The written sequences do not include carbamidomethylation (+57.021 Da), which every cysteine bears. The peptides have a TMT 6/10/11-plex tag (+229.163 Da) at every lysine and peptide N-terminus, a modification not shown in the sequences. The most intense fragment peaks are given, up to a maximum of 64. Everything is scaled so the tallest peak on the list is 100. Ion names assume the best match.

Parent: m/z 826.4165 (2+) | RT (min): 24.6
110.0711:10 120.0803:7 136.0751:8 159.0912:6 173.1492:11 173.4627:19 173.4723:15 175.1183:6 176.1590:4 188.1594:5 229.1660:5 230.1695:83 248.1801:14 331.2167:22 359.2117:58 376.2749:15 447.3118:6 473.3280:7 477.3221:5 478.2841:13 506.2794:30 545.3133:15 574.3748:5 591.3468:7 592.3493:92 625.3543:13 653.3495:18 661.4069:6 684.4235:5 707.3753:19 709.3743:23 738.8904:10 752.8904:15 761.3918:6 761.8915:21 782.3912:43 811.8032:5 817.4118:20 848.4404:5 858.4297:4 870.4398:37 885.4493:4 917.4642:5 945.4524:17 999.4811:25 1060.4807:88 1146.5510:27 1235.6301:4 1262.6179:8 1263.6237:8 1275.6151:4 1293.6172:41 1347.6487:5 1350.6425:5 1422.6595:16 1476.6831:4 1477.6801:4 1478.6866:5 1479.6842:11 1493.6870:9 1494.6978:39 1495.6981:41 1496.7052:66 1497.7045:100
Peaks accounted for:
  592.3493 y3
  707.3753 y4
  870.4398 y5
  999.4811 y6
  1146.5510 y7
  1293.6172 y8
  359.2117 b1
  506.2794 b2
  653.3495 b3
  782.3912 b4
  945.4524 b5
  1060.4807 b6
  709.3743 b7²⁺
  752.8904 b8²⁺
  1275.6151 y8-H2O
  331.2167 a1
  478.2841 a2
  625.3543 a3
  917.4642 a5
  817.4118 prec-H2O²⁺
  120.0803 imm(F)
  136.0751 imm(Y)
  230.1695 tag ion
Likeliest peptide: EFFEYDKSE (near certain)
Theoretical neutral mass: 1650.8183 Da
Error: +0.1 ppm
Explained intensity: 57%
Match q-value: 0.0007
Protein's organism: Chaetomium thermophilum
Precursor neutral mass: 1650.818 Da

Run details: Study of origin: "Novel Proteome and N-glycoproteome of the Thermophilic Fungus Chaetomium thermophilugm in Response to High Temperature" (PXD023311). The analysed material came from Thermochaetoides thermophila. Recorded for this sample: strain: CGMCC 3.17990; material: mycelium; medium: CCM medium; time: 3 days growth; temperature: 30, 50 and 55 °C mixed in one TMT set; fraction: 5. Proteolytic enzyme: trypsin. The instrument was Q Exactive Plus, and the fragmentation method was HCD.